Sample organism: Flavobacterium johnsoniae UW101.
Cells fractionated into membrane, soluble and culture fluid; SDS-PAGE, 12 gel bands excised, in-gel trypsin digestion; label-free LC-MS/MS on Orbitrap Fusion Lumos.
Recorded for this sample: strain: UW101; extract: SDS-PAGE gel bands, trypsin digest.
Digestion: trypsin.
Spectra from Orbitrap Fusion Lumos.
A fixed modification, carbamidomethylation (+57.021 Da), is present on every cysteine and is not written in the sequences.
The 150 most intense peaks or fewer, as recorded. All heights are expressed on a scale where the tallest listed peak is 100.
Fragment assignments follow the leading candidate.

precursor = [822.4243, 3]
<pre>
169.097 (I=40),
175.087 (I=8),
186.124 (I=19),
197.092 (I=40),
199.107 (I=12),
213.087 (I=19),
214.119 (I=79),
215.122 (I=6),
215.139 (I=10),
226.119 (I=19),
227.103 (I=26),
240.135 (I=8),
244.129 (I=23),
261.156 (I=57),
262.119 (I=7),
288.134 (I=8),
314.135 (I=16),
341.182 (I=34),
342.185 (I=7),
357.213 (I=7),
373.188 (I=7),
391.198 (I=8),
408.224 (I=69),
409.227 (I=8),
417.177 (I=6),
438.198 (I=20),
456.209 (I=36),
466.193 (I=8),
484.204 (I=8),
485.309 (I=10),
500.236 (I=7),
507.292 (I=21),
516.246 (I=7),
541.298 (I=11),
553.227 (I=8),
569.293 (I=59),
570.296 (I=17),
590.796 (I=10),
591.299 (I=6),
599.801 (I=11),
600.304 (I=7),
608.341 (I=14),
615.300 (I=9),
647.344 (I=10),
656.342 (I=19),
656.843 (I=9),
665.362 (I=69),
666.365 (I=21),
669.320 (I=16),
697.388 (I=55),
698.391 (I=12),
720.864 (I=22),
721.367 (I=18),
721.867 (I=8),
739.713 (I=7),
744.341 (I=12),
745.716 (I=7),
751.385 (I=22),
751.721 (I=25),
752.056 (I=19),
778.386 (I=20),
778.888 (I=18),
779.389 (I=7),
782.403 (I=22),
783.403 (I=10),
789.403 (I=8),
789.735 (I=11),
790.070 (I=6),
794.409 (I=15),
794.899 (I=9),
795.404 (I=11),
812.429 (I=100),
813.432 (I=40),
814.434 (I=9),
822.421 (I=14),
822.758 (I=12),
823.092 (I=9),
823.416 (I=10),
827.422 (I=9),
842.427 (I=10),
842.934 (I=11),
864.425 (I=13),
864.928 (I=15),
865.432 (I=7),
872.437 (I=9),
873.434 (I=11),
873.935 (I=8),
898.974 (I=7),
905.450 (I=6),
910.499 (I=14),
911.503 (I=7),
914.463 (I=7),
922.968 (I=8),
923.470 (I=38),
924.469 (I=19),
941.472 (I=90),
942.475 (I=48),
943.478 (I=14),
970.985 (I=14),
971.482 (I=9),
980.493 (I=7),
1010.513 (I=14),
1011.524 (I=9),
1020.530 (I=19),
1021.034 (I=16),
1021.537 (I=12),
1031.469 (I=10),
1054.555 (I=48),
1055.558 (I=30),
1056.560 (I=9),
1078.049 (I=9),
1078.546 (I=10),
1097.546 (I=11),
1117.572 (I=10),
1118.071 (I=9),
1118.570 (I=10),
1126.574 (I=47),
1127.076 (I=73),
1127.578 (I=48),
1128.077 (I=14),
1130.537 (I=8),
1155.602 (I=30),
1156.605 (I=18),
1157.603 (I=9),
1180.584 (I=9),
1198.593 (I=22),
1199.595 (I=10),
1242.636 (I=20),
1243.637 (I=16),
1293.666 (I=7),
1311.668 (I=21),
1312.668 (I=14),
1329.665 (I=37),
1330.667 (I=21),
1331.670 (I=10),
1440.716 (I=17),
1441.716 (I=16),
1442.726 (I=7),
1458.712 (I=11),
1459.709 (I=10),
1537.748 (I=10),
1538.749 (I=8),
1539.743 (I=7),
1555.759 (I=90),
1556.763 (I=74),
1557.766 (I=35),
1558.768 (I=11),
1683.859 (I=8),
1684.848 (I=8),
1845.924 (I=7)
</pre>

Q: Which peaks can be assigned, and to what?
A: 261.16 y2+ +NK | 408.22 y3+ +F | 507.29 y4+ +V | 608.34 y5+ +T | 665.36 y6+ +G | 812.43 y7+ +F | 941.47 y8+ +E | 1054.56 y9+ +L | 1155.60 y10+ +T | 1242.64 y11+ +S | 1329.67 y12+ +S | 1458.71 y13+ +E | 1555.76 y14+ +P | 778.39 y14++ | 1683.86 y15+ +K | 842.43 y15++ | 898.97 y16++ +L | 1020.53 y18++ +KD | 1078.05 y19++ +D | 1126.57 y20++ +P | 751.39 y20+++ | 789.40 y21+++ +N | 214.12 b2+ +VN | 669.32 b6+ | 782.40 b7+ +L | 910.50 b8+ +K | 827.42 b15++ | 244.13 y2-NH3+ | 391.20 y3-NH3+ | 647.34 y6-H2O+ | 923.47 y8-H2O+ | 1311.67 y12-H2O+ | 1537.75 y14-H2O+ | 1117.57 y20-H2O++ | 197.09 b2-NH3+ | 970.99 b18-H2O++ | 186.12 a2+ | 822.42 prec+++ | 199.11 internal PE-CO | 213.09 internal PD | 215.14 internal TL | 227.10 internal PE | 262.12 internal FN | 314.14 internal PES | 341.18 internal PDK | 357.21 internal KDL | 456.21 internal PDKD | 485.31 internal KDLK | 569.29 internal PDKDL | 615.30 internal PESSTL | 697.39 internal PDKDLK | 215.12 b2+ iso1 | 342.19 internal PDK iso1 | 409.23 y3+ iso1 | 570.30 internal PDKDL iso1 | 666.37 y6+ iso1 | 698.39 internal PDKDLK iso1 | 751.72 y20+++ iso1 | 752.06 y20+++ iso2 | 778.89 y14++ iso1 | 779.39 y14++ iso2 | 783.40 b7+ iso1 | 789.74 y21+++ iso1 | 790.07 y21+++ iso2 | 813.43 y7+ iso1 | 814.43 y7+ iso2 | 822.76 prec+++ iso1 | 823.09 prec+++ iso2 | 842.93 y15++ iso1 | 911.50 b8+ iso1 | 924.47 y8-H2O+ iso1 | 942.48 y8+ iso1 | 943.48 y8+ iso2 | 971.48 b18-H2O++ iso1 | 1021.03 y18++ iso1 | 1021.54 y18++ iso2 | 1055.56 y9+ iso1 | 1056.56 y9+ iso2 | 1078.55 y19++ iso1 | 1118.07 y20-H2O++ iso1 | 1118.57 y20-H2O++ iso2 | 1127.08 y20++ iso1 | 1127.58 y20++ iso2 | 1128.08 y20++ iso3 | 1156.61 y10+ iso1 | 1157.60 y10+ iso2 | 1243.64 y11+ iso1 | 1312.67 y12-H2O+ iso1 | 1330.67 y12+ iso1 | 1331.67 y12+ iso2 | 1459.71 y13+ iso1 | 1538.75 y14-H2O+ iso1 | 1539.74 y14-H2O+ iso2 | 1556.76 y14+ iso1 | 1557.77 y14+ iso2 | 1558.77 y14+ iso3 | 1684.85 y15+ iso1

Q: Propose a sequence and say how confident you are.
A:
#1 VNPDKDLKPESSTLEFGTVFNK (prob. 99%)